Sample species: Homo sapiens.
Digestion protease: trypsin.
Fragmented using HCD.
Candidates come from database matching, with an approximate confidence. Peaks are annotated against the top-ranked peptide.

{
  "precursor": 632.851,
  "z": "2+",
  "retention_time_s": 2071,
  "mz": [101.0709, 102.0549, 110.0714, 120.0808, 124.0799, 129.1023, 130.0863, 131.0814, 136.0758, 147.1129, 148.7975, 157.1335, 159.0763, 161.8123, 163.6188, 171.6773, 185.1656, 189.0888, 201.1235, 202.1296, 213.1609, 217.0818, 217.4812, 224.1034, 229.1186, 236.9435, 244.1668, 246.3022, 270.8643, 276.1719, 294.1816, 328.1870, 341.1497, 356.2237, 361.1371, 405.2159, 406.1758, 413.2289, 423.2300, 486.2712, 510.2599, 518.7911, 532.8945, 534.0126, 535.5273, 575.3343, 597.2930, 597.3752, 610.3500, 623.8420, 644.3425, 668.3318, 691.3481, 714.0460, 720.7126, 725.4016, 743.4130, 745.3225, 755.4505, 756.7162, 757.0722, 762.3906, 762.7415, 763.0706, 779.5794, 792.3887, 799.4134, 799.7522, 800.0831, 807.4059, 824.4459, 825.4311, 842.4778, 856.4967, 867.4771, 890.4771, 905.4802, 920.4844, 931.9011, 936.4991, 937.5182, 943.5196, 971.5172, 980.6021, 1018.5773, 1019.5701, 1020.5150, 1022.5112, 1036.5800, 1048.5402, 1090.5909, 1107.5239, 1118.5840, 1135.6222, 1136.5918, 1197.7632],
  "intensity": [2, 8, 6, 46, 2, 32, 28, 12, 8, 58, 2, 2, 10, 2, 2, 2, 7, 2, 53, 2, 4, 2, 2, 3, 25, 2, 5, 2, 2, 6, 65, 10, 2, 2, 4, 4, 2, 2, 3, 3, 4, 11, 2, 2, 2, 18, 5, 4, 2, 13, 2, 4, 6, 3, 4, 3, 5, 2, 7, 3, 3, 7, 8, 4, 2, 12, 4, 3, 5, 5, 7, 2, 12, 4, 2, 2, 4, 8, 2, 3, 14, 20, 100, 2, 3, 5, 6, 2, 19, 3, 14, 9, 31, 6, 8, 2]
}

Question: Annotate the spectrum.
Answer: 147.1129 -> y1 +K; 294.1816 -> y2 +F; 423.2300 -> y3 +E; 510.2599 -> y4 +S; 597.2930 -> y5 +S; 668.3318 -> y6 +A; 937.5182 -> y8 +LR; 1036.5800 -> y9 +V; 518.7911 -> y9 2+; 575.3343 -> y10 2+ +I; 229.1186 -> b2 +DI; 328.1870 -> b3 +V; 597.3752 -> b5 +LR; 755.4505 -> b7 +AS; 842.4778 -> b8 +S; 971.5172 -> b9 +E; 1118.5840 -> b10 +F; 129.1023 -> y1-H2O; 130.0863 -> y1-NH3; 276.1719 -> y2-H2O; 405.2159 -> y3-H2O; 807.4059 -> y7-NH3; 920.4844 -> y8-NH3; 1018.5773 -> y9-H2O; 1019.5701 -> y9-NH3; 825.4311 -> b8-NH3; 413.2289 -> b8-NH3 2+; 201.1235 -> a2; 943.5196 -> a9; 1090.5909 -> a10; 623.8420 -> precursor-H2O 2+; 131.0814 -> int(AS-CO); 159.0763 -> int(AS); 185.1656 -> int(IV-CO); 189.0888 -> int(SE-CO); 213.1609 -> int(IV); 217.0818 -> int(SE); 102.0549 -> Imm-E; 120.0808 -> Imm-F

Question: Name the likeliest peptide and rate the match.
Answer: DIVLRASSEFK 0.99

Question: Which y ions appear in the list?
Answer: y1, y2, y3, y4, y5, y6, y8, y9 and y10.

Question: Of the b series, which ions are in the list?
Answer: b2, b3, b5, b7, b8, b9 and b10.

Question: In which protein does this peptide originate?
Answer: Wolframin (WFS1, O76024), residues 801 to 811.